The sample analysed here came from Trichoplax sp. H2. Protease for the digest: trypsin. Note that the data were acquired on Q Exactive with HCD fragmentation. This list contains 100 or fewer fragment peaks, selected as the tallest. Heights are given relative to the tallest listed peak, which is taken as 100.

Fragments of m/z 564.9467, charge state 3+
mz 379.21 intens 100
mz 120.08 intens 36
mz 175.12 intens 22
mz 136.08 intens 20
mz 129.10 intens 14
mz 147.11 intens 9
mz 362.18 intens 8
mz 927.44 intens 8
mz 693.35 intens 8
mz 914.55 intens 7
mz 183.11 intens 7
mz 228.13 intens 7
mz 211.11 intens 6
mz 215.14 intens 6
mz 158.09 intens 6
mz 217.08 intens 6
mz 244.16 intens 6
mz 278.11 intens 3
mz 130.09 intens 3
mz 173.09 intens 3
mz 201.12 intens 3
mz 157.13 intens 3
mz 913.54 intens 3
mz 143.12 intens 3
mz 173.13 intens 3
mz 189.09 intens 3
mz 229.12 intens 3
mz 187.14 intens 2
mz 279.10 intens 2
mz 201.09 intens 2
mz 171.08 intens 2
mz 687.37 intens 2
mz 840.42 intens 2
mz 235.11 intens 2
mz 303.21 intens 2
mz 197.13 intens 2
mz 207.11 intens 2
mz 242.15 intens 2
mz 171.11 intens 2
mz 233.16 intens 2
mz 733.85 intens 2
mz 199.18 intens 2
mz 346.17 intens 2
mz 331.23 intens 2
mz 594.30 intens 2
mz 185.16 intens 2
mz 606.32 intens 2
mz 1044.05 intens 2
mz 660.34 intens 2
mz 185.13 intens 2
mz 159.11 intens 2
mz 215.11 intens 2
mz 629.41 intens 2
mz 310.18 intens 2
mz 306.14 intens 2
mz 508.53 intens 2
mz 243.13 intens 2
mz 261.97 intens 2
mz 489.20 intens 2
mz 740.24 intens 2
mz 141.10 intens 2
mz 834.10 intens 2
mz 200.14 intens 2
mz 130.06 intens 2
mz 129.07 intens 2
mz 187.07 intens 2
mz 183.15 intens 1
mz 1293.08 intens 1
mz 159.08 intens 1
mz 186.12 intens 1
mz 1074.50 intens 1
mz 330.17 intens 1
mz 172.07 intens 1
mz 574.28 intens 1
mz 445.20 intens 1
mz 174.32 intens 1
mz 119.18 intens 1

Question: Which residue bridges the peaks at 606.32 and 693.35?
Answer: The gap amounts to 87.03; the matching residue is serine (S) at residue mass 87.03.

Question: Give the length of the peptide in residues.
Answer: Its length is 14 residues.

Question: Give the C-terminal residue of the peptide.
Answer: It is lysine (K).

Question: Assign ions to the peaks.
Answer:
147.11 → y1
303.21 → y2
606.32 → y5
693.35 → y6
840.42 → y7
927.44 → y8
1074.50 → y9
594.30 → y10^2
228.13 → b2
129.10 → y1-18
130.09 → y1-17
211.11 → b2-17
489.20 → b4-17
200.14 → a2
120.08 → imm F
136.08 → imm Y

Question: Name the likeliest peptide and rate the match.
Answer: LNYDLFSFSSTDRK
Reliability: 0.99

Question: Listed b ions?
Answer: b2.

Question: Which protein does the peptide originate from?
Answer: Uncharacterized protein (TRIADDRAFT_53531, B3RPG6, Trichoplax adhaerens), residues 197 to 210; the same sequence is also encoded elsewhere (other genes: 1).